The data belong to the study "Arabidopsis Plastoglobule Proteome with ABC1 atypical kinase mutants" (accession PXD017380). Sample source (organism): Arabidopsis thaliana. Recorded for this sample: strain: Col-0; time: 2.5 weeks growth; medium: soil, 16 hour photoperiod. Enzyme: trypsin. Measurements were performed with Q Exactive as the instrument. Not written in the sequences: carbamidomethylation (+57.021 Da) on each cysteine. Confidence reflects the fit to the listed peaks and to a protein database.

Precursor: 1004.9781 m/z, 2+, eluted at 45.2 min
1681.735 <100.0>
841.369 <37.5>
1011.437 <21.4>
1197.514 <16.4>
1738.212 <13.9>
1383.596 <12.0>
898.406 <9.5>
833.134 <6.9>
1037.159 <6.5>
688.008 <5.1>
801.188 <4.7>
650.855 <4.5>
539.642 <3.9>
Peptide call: TILPGGSWWSFSDEVDGR
Estimated confidence: about even, 60%
Also possible: anything else - about even, 40%
Measured neutral mass: 2007.942 Da
Peak assignments: y9 = 1011.437, y10 = 1197.514, y11 = 1383.596, y15 = 1681.735, y15^2 = 841.369